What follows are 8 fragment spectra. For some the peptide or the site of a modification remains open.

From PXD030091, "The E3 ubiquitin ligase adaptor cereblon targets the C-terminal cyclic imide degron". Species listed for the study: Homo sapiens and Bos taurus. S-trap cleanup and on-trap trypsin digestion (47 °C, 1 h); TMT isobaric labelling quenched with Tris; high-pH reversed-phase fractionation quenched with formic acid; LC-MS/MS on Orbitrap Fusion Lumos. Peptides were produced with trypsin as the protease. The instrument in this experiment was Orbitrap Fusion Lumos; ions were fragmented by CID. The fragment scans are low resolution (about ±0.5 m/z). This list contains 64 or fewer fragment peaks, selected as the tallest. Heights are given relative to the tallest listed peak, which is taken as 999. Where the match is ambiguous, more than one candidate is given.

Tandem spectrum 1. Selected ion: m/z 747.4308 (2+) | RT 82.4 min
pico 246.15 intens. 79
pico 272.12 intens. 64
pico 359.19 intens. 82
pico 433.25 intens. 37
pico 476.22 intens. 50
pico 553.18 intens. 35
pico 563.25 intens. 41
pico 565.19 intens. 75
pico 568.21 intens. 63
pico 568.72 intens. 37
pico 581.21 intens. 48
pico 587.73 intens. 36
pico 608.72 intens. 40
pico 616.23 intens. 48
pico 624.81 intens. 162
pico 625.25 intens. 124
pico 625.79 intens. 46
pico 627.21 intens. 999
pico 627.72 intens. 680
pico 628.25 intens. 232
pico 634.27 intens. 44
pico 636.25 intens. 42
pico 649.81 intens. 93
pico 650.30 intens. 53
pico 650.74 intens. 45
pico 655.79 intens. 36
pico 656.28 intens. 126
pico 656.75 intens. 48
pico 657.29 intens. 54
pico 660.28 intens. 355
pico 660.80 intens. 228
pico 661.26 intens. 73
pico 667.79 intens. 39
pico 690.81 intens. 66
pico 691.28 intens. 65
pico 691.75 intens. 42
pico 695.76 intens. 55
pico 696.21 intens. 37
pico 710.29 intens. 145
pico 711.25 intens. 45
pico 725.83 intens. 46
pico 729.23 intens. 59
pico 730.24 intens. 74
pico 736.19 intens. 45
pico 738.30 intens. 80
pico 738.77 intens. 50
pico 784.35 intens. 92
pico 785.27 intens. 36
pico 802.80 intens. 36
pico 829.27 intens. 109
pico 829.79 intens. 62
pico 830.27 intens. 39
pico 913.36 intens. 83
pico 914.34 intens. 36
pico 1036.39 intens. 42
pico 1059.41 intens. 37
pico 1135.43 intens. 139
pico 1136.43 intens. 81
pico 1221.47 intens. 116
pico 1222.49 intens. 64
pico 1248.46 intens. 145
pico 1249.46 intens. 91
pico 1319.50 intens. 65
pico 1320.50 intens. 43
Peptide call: [TMT6plex]-M[Oxidation]VSPLRRYAR (45%)
Matched peaks:
pico 246.15 intens. 79 = y2
pico 272.12 intens. 64 = ?
pico 359.19 intens. 82 = ?
pico 433.25 intens. 37 = ?
pico 476.22 intens. 50 = b2
pico 553.18 intens. 35 = ?
pico 563.25 intens. 41 = b3
pico 565.19 intens. 75 = y4
pico 568.21 intens. 63 = ?
pico 568.72 intens. 37 = ?
pico 581.21 intens. 48 = ?
pico 587.73 intens. 36 = ?
pico 608.72 intens. 40 = ?
pico 616.23 intens. 48 = ?
pico 624.81 intens. 162 = b8^2
pico 625.25 intens. 124 = ?
pico 625.79 intens. 46 = ?
pico 627.21 intens. 999 = ?
pico 627.72 intens. 680 = ?
pico 628.25 intens. 232 = ?
pico 634.27 intens. 44 = ?
pico 636.25 intens. 42 = ?
pico 649.81 intens. 93 = ?
pico 650.30 intens. 53 = ?
pico 650.74 intens. 45 = ?
pico 655.79 intens. 36 = ?
pico 656.28 intens. 126 = ?
pico 656.75 intens. 48 = ?
pico 657.29 intens. 54 = ?
pico 660.28 intens. 355 = b4
pico 660.80 intens. 228 = ?
pico 661.26 intens. 73 = ?
pico 667.79 intens. 39 = ?
pico 690.81 intens. 66 = ?
pico 691.28 intens. 65 = ?
pico 691.75 intens. 42 = ?
pico 695.76 intens. 55 = ?
pico 696.21 intens. 37 = ?
pico 710.29 intens. 145 = ?
pico 711.25 intens. 45 = ?
pico 725.83 intens. 46 = ?
pico 729.23 intens. 59 = ?
pico 730.24 intens. 74 = ?
pico 736.19 intens. 45 = ?
pico 738.30 intens. 80 = parent-18^2
pico 738.77 intens. 50 = ?
pico 784.35 intens. 92 = ?
pico 785.27 intens. 36 = ?
pico 802.80 intens. 36 = ?
pico 829.27 intens. 109 = ?
pico 829.79 intens. 62 = ?
pico 830.27 intens. 39 = ?
pico 913.36 intens. 83 = ?
pico 914.34 intens. 36 = ?
pico 1036.39 intens. 42 = ?
pico 1059.41 intens. 37 = ?
pico 1135.43 intens. 139 = ?
pico 1136.43 intens. 81 = ?
pico 1221.47 intens. 116 = ?
pico 1222.49 intens. 64 = ?
pico 1248.46 intens. 145 = b8
pico 1249.46 intens. 91 = b8 13C
pico 1319.50 intens. 65 = b9
pico 1320.50 intens. 43 = b9 13C

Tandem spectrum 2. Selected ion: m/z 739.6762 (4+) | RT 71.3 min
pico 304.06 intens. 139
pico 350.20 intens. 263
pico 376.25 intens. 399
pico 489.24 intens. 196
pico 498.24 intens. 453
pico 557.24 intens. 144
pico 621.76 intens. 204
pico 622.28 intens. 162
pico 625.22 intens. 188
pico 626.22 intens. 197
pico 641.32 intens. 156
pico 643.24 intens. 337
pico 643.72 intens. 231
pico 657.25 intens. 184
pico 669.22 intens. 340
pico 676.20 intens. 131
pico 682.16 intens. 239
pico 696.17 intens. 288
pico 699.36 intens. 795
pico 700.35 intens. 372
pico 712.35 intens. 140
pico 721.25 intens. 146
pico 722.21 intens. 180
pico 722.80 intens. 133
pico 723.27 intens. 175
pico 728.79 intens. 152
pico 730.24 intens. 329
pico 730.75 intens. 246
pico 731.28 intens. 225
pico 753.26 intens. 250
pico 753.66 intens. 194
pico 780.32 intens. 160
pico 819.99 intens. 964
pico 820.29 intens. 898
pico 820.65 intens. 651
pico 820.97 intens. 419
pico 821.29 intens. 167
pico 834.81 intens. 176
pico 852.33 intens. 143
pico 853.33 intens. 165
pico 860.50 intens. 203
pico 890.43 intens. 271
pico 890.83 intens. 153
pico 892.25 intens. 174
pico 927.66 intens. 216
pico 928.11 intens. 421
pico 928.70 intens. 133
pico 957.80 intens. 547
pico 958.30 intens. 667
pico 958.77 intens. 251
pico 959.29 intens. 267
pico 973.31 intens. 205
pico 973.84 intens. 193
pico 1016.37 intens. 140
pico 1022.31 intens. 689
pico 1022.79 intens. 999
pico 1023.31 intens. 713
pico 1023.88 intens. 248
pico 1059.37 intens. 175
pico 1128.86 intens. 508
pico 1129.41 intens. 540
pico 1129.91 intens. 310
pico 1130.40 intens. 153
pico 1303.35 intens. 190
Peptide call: no confident match

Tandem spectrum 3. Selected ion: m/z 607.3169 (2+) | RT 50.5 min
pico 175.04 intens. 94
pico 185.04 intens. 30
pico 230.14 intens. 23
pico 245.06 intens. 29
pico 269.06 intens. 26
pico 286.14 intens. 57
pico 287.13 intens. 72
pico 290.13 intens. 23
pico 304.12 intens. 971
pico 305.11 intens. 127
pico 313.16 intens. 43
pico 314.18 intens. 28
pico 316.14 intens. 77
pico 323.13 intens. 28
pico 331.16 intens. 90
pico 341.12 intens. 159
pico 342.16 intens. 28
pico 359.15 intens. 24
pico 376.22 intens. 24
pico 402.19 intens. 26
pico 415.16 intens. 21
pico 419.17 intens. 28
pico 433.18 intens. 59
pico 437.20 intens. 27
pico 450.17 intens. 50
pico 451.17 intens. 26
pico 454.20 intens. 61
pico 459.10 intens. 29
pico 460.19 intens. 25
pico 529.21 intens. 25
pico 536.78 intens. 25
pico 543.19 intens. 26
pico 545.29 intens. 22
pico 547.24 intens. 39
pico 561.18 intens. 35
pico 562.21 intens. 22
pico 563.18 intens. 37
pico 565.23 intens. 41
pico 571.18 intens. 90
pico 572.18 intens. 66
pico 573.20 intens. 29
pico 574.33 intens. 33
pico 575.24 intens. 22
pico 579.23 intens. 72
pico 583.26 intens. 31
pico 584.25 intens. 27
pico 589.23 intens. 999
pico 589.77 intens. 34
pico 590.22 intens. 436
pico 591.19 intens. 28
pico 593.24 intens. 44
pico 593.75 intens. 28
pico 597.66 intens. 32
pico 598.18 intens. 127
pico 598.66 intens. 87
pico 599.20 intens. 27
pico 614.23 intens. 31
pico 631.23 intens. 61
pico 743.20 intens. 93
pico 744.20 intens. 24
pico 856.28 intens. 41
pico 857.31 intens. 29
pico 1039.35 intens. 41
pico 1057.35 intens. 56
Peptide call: unassigned

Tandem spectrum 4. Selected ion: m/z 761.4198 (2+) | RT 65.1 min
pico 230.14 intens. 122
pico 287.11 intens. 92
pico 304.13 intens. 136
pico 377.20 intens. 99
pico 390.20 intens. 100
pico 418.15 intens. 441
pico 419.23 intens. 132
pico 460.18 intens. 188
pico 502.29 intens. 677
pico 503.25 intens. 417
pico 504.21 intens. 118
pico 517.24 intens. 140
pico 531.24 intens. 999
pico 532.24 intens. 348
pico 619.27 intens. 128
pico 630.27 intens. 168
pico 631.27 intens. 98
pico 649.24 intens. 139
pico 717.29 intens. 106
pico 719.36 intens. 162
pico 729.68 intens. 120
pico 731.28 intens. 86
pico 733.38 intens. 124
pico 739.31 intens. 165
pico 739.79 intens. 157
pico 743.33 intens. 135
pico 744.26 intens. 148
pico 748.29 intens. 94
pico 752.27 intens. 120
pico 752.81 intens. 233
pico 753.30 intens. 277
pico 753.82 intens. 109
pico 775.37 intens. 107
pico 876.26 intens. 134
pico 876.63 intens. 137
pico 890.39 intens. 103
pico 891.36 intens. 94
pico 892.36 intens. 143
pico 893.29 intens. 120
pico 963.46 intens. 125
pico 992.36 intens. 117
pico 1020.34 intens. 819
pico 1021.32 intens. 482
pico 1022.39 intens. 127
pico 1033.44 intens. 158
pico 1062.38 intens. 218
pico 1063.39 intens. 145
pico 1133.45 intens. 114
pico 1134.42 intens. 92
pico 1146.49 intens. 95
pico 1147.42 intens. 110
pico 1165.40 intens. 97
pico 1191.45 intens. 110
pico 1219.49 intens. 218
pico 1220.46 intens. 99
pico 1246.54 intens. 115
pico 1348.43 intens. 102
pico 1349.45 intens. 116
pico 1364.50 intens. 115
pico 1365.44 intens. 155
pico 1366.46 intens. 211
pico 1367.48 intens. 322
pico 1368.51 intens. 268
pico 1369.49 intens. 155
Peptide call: [TMT6plex]-TEGISTSDIITR (85%)
Matched peaks:
pico 230.14 intens. 122 = ?
pico 287.11 intens. 92 = ?
pico 304.13 intens. 136 = ?
pico 377.20 intens. 99 = ?
pico 390.20 intens. 100 = ?
pico 418.15 intens. 441 = ?
pico 419.23 intens. 132 = ?
pico 460.18 intens. 188 = b2
pico 502.29 intens. 677 = y4
pico 503.25 intens. 417 = ?
pico 504.21 intens. 118 = ?
pico 517.24 intens. 140 = b3
pico 531.24 intens. 999 = ?
pico 532.24 intens. 348 = ?
pico 619.27 intens. 128 = ?
pico 630.27 intens. 168 = b4
pico 631.27 intens. 98 = ?
pico 649.24 intens. 139 = ?
pico 717.29 intens. 106 = b5
pico 719.36 intens. 162 = ?
pico 729.68 intens. 120 = ?
pico 731.28 intens. 86 = ?
pico 733.38 intens. 124 = ?
pico 739.31 intens. 165 = ?
pico 739.79 intens. 157 = ?
pico 743.33 intens. 135 = ?
pico 744.26 intens. 148 = ?
pico 748.29 intens. 94 = ?
pico 752.27 intens. 120 = parent-18^2
pico 752.81 intens. 233 = ?
pico 753.30 intens. 277 = ?
pico 753.82 intens. 109 = ?
pico 775.37 intens. 107 = ?
pico 876.26 intens. 134 = ?
pico 876.63 intens. 137 = ?
pico 890.39 intens. 103 = ?
pico 891.36 intens. 94 = ?
pico 892.36 intens. 143 = y8
pico 893.29 intens. 120 = ?
pico 963.46 intens. 125 = ?
pico 992.36 intens. 117 = ?
pico 1020.34 intens. 819 = b8
pico 1021.32 intens. 482 = b8 13C
pico 1022.39 intens. 127 = ?
pico 1033.44 intens. 158 = ?
pico 1062.38 intens. 218 = y10
pico 1063.39 intens. 145 = y10 13C
pico 1133.45 intens. 114 = b9
pico 1134.42 intens. 92 = b9 13C
pico 1146.49 intens. 95 = ?
pico 1147.42 intens. 110 = ?
pico 1165.40 intens. 97 = ?
pico 1191.45 intens. 110 = y11
pico 1219.49 intens. 218 = ?
pico 1220.46 intens. 99 = ?
pico 1246.54 intens. 115 = b10
pico 1348.43 intens. 102 = ?
pico 1349.45 intens. 116 = ?
pico 1364.50 intens. 115 = ?
pico 1365.44 intens. 155 = ?
pico 1366.46 intens. 211 = ?
pico 1367.48 intens. 322 = ?
pico 1368.51 intens. 268 = ?
pico 1369.49 intens. 155 = ?

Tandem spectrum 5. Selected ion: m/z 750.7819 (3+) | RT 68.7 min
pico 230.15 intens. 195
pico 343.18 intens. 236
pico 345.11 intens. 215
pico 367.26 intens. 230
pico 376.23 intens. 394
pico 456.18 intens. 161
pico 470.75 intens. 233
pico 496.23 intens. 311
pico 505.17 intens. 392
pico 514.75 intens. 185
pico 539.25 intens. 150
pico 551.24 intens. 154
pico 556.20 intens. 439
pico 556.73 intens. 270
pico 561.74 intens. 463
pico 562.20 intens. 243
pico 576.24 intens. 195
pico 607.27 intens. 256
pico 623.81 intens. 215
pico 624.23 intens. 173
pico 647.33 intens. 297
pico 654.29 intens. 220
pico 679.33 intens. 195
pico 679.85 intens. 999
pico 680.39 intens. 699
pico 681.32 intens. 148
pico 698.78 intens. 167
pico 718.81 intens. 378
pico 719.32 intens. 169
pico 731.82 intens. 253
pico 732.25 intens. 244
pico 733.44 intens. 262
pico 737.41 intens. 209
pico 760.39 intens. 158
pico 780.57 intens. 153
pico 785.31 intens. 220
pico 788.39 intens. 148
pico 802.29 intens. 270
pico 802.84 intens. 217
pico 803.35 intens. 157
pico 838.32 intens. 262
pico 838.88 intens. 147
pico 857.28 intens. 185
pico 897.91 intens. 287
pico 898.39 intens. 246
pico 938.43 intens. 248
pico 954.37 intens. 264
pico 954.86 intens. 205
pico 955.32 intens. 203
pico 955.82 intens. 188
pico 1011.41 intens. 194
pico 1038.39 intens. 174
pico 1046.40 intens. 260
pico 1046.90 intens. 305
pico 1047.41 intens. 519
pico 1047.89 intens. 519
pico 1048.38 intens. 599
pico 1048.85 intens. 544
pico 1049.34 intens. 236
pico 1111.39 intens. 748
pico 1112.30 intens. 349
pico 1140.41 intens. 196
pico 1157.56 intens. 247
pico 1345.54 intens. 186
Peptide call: [TMT6plex]-LLGQFSEK[TMT6plex]ELAAEK[TMT6plex] (95%)
Matched peaks:
pico 230.15 intens. 195 = ?
pico 343.18 intens. 236 = b1
pico 345.11 intens. 215 = ?
pico 367.26 intens. 230 = ?
pico 376.23 intens. 394 = y1
pico 456.18 intens. 161 = b2
pico 470.75 intens. 233 = ?
pico 496.23 intens. 311 = ?
pico 505.17 intens. 392 = y2
pico 514.75 intens. 185 = ?
pico 539.25 intens. 150 = ?
pico 551.24 intens. 154 = ?
pico 556.20 intens. 439 = ?
pico 556.73 intens. 270 = ?
pico 561.74 intens. 463 = ?
pico 562.20 intens. 243 = ?
pico 576.24 intens. 195 = y3
pico 607.27 intens. 256 = ?
pico 623.81 intens. 215 = y7^2
pico 624.23 intens. 173 = ?
pico 647.33 intens. 297 = y4
pico 654.29 intens. 220 = ?
pico 679.33 intens. 195 = ?
pico 679.85 intens. 999 = ?
pico 680.39 intens. 699 = ?
pico 681.32 intens. 148 = ?
pico 698.78 intens. 167 = ?
pico 718.81 intens. 378 = ?
pico 719.32 intens. 169 = ?
pico 731.82 intens. 253 = y9^2
pico 732.25 intens. 244 = ?
pico 733.44 intens. 262 = ?
pico 737.41 intens. 209 = ?
pico 760.39 intens. 158 = y5
pico 780.57 intens. 153 = ?
pico 785.31 intens. 220 = ?
pico 788.39 intens. 148 = b5
pico 802.29 intens. 270 = b10^2
pico 802.84 intens. 217 = ?
pico 803.35 intens. 157 = ?
pico 838.32 intens. 262 = b11^2
pico 838.88 intens. 147 = ?
pico 857.28 intens. 185 = ?
pico 897.91 intens. 287 = y12^2
pico 898.39 intens. 246 = ?
pico 938.43 intens. 248 = b13^2
pico 954.37 intens. 264 = y13^2
pico 954.86 intens. 205 = ?
pico 955.32 intens. 203 = ?
pico 955.82 intens. 188 = ?
pico 1011.41 intens. 194 = ?
pico 1038.39 intens. 174 = ?
pico 1046.40 intens. 260 = ?
pico 1046.90 intens. 305 = ?
pico 1047.41 intens. 519 = ?
pico 1047.89 intens. 519 = ?
pico 1048.38 intens. 599 = ?
pico 1048.85 intens. 544 = ?
pico 1049.34 intens. 236 = ?
pico 1111.39 intens. 748 = ?
pico 1112.30 intens. 349 = ?
pico 1140.41 intens. 196 = ?
pico 1157.56 intens. 247 = ?
pico 1345.54 intens. 186 = ?

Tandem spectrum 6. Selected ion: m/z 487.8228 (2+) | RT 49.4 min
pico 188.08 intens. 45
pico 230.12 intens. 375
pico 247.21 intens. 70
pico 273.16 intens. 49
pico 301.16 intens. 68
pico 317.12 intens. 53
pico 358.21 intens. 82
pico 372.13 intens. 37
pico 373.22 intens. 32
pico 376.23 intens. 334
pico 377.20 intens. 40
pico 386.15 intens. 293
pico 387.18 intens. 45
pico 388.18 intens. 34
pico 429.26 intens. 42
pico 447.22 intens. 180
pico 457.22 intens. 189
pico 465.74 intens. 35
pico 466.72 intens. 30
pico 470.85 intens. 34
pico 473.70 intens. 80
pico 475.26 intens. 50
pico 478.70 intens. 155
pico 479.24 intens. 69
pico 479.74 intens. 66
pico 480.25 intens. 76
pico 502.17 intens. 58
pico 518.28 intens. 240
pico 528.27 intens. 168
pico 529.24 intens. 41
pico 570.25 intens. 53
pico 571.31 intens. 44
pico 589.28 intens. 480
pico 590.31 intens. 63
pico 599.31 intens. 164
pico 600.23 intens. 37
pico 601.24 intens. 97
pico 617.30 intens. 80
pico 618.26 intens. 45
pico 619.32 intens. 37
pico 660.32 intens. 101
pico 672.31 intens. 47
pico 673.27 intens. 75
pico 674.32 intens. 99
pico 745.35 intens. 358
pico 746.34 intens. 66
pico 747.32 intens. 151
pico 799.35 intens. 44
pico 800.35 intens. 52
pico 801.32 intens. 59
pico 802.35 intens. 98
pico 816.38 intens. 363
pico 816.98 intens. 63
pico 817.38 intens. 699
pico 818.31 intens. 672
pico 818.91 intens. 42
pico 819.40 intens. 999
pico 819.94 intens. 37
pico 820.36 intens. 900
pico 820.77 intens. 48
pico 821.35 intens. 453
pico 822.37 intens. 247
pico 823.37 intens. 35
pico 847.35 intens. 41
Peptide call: unassigned

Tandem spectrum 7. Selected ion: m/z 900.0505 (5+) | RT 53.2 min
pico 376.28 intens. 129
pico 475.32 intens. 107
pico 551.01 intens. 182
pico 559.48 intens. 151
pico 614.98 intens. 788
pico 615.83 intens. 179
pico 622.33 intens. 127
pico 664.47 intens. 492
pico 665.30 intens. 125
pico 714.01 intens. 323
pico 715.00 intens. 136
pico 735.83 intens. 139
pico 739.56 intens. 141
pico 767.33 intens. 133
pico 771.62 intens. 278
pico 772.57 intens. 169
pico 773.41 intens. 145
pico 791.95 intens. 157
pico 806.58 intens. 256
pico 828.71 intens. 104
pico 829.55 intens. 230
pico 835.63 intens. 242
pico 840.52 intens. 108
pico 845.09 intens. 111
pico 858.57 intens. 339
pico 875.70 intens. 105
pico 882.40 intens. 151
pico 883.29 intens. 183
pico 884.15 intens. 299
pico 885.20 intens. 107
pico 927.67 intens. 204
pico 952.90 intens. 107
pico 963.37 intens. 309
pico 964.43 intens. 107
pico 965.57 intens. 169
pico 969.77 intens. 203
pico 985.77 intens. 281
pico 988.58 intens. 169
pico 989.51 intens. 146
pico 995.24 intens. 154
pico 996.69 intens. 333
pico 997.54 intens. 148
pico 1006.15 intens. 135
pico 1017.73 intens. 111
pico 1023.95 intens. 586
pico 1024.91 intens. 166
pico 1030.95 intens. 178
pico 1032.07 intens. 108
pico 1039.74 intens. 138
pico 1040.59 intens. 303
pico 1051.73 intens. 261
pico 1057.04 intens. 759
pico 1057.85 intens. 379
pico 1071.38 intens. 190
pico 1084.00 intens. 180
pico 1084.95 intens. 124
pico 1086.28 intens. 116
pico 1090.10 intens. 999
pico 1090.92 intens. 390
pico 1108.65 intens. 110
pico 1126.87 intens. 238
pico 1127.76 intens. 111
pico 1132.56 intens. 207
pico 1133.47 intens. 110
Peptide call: no peptide assigned

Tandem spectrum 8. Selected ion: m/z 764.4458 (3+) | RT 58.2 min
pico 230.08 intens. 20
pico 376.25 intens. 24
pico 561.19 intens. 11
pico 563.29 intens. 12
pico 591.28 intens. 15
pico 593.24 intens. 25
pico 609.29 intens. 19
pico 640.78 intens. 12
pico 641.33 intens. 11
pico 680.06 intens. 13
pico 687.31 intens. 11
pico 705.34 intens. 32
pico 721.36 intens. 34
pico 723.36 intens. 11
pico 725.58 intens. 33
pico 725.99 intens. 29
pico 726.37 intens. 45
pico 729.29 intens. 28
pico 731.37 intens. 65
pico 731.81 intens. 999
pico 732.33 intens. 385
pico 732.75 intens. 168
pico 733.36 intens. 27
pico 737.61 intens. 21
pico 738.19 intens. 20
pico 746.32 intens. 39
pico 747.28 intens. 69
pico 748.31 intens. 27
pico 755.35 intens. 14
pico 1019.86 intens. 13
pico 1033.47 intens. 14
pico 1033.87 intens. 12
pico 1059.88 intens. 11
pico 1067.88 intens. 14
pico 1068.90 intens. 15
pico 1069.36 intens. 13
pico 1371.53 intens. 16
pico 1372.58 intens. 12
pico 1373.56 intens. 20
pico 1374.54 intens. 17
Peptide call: not identified